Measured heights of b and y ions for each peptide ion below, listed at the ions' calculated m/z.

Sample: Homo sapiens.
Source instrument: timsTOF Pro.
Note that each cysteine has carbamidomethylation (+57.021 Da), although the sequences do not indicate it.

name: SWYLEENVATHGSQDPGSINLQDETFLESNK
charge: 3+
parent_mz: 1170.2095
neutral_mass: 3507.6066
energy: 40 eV
mzs: [348.188, 437.182, 477.230, 550.266, 590.314, 679.309, 719.346, 737.383, 838.430, 896.442, 936.413, 953.955, 967.473, 979.929, 1017.984, 1021.463, 1082.500, 1090.011, 1092.500, 1093.493, 1150.035, 1158.541, 1209.064, 1210.559, 1214.064, 1244.583, 1323.643, 1336.099, 1387.628, 1437.686, 1460.157, 1474.660, 1536.723, 1550.770, 1581.220, 1602.718, 1618.255]
intensities: [464, 638, 799, 638, 690, 361, 683, 406, 670, 819, 477, 445, 541, 548, 812, 290, 535, 354, 187, 999, 574, 451, 284, 142, 419, 419, 226, 625, 264, 567, 342, 135, 870, 303, 303, 200, 122]
annotation: ["y3", "b3", "y4", "b4", "y5", "b5", "y12^2", "y6", "y7", "y16^2", "b17^2", "y17^2", "y8", "b18^2", "y18^2", "b8", "y9", "y20^2", "b9", "b20^2", "b21^2", "y21^2", "y22^2", "y10", "b22^2", "y23^2", "y11", "b24^2", "b12", "y12", "b26^2", "b13", "y28^2", "y13", "b28^2", "b14", "y29^2"]

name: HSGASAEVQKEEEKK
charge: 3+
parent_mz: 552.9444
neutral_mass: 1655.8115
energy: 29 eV
mzs: [353.157, 440.189, 511.226, 533.293, 627.292, 640.269, 662.336, 739.337, 790.430, 918.489, 1017.557]
intensities: [455, 879, 924, 887, 999, 432, 477, 522, 447, 447, 619]
annotation: ["b4", "b5", "b6", "y4", "b12^2", "b7", "y5", "b8", "y6", "y7", "y8"]

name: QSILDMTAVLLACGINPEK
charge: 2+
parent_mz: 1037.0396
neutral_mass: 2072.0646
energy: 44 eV
mzs: [487.251, 657.357, 860.418, 888.424, 959.487, 1114.593, 1256.692]
intensities: [438, 907, 601, 999, 591, 520, 489]
annotation: ["y4", "y6", "b8", "y8", "b9", "y10", "b12"]

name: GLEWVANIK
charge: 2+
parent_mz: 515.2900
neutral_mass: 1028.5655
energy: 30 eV
mzs: [260.197, 300.155, 374.240, 445.277, 486.235, 544.345, 656.340, 730.425, 859.467, 883.467]
intensities: [361, 575, 280, 999, 327, 439, 338, 540, 439, 257]
annotation: ["y2", "b3", "y3", "y4", "b4", "y5", "b6", "y6", "y7", "b8"]

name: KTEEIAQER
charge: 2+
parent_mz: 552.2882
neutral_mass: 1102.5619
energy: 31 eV
mzs: [230.150, 359.193, 432.220, 488.235, 503.257, 601.319, 616.341, 672.356, 745.384, 874.427, 975.474]
intensities: [356, 290, 313, 316, 399, 250, 341, 262, 361, 999, 737]
annotation: ["b2", "b3", "y3", "b4", "y4", "b5", "y5", "b6", "y6", "y7", "y8"]